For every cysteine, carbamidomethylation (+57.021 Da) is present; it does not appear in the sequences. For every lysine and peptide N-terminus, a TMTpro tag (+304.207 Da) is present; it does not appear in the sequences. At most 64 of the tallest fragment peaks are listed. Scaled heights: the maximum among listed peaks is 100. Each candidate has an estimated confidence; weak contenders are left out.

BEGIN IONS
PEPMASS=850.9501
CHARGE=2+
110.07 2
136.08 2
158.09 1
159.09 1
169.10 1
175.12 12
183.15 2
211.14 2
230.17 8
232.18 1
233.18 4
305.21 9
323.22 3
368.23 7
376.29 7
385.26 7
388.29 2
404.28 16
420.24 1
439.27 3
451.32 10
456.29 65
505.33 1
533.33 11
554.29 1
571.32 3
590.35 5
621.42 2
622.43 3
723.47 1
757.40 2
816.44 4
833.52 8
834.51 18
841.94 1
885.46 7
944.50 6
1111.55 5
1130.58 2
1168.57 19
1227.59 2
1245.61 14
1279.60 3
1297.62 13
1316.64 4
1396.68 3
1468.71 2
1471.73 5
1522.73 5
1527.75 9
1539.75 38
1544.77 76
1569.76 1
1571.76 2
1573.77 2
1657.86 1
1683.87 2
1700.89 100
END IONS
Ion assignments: [(1700.89, "parent"), (456.29, "y4"), (1168.57, "y10"), (404.28, "b1"), (1245.61, "b8"), (1297.62, "y11"), (175.12, "y1"), (533.33, "b2"), (305.21, "whole tag"), (368.23, "y3-NH3"), (376.29, "a1"), (385.26, "y3"), (885.46, "y7"), (944.50, "b6"), (590.35, "b3"), (1111.55, "y9"), (1316.64, "b9"), (816.44, "b5"), (1396.68, "b10-NH3"), (439.27, "y4-NH3"), (571.32, "y5"), (1279.60, "y11-H2O"), (183.15, "int PI-CO"), (757.40, "y6"), (211.14, "int PI"), (1130.58, "b7"), (1227.59, "b8-H2O"), (159.09, "imm. W"), (841.94, "parent-H2O^2"), (158.09, "y1-NH3"), (554.29, "y5-NH3"), (505.33, "a2"), (169.10, "int AP")]
Putative IDs:
1) VEGPEQWDAPIR - 0.99
Modified residues: only the fixed ones
Elemental formula: C70[13C]7H118N18[15N]2O23
Backbone bonds with an ion: 9 of 11
Organism: Python bivittatus
Residues whose order the peaks leave open: P4-E5, P10-I11

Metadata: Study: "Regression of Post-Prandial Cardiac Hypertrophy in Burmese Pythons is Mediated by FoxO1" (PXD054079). The sample was prepared from Python bivittatus. Experimental condition: material: heart ventricle tissue; mixed: pooled feeding timepoints (TMT multiplex). Protein digestion was performed with trypsin. Instrument for these spectra: Q Exactive HF-X. Fragment peaks have been charge-reduced to 1+ wherever their charge could be determined.